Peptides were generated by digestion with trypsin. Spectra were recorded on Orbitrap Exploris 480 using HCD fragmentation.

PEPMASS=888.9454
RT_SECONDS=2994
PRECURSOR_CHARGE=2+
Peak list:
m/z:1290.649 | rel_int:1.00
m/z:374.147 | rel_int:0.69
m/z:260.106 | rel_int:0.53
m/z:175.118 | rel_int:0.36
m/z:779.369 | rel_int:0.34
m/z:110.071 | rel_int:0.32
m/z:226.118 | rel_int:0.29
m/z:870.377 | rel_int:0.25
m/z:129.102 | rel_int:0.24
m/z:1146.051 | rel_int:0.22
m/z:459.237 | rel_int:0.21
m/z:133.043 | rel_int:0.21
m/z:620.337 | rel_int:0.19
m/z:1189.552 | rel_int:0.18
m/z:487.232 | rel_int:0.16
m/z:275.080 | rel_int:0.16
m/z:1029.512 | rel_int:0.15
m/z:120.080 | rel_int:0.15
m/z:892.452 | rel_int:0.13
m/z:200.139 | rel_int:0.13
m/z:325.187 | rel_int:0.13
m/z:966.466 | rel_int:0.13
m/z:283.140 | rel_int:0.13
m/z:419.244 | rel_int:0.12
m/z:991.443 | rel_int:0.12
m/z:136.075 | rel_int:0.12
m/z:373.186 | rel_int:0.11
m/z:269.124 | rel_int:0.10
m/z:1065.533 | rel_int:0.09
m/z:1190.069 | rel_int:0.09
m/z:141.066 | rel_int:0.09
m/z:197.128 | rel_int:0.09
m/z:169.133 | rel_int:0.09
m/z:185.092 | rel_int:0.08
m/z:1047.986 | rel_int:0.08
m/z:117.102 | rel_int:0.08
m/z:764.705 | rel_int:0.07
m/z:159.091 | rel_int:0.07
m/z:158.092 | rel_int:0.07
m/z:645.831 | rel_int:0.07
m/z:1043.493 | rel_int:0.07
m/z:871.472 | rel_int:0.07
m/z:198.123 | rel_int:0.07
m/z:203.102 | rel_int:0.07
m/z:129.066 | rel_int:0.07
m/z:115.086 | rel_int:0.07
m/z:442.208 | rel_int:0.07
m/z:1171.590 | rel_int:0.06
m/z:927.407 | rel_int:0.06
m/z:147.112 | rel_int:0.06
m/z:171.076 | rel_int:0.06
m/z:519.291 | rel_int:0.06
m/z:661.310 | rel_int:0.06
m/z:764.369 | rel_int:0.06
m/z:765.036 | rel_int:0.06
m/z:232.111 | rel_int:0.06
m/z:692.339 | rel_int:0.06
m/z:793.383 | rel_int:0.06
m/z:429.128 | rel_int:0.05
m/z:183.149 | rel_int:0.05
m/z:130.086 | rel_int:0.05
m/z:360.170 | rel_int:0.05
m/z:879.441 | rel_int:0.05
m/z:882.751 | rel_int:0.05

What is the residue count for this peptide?
The peptide is 15 residues long.

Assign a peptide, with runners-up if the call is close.
- VC[+57.0215]NIPQVSVC[+57.0215]PFQKT: confident, 99%

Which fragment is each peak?
620.337 → y5
879.441 → y7
966.466 → y8
1065.533 → y9
1290.649 → y11
645.831 → y11++
260.106 → b2
374.147 → b3
487.232 → b4
232.111 → a2
459.237 → a4
325.187 → int NIP
373.186 → int PFQ
120.080 → immonium F
133.043 → immonium C(cam)